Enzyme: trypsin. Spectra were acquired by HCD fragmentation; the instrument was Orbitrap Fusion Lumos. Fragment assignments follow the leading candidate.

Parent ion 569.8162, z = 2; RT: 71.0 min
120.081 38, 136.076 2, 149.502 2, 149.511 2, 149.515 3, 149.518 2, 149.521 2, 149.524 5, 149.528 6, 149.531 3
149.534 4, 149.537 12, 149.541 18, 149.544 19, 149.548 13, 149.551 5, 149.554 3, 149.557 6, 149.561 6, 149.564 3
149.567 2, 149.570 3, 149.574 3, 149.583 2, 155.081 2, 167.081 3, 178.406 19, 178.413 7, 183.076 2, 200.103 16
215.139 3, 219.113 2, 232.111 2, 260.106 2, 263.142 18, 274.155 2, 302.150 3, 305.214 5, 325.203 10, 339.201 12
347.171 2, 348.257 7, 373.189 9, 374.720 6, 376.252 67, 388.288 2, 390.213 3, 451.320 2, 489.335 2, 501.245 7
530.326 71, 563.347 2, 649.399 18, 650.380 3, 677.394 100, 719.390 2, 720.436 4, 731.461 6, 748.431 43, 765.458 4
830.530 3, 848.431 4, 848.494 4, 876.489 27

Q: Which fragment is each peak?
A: y2 +ML = 263.142, b1 +[TMTpro]-A = 376.252, b3 +PG = 530.326, b4 +F = 677.394, b5 +A = 748.431, b6 +Q = 876.489, y3-H2O = 373.189, a1 = 348.257, a4 = 649.399, a5 = 720.436, a6 = 848.494, int PG = 155.081, int AQ = 200.103, int FA = 219.113, int QM-CO = 232.111, int QM = 260.106, int PGF = 302.150, int FAQ = 347.171, int PGFAQ = 501.245, imm(F) = 120.081, tag ion = 305.214

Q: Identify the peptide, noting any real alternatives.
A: [TMTpro]-APGFAQML - strong

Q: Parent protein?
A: T-complex protein 1 subunit theta (CCT8, P50990), residues 8 to 15.

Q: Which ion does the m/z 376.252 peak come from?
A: For m/z 376.252, the assignment is b1: the first residue (A), charge 1+.

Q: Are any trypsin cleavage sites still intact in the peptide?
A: No, none.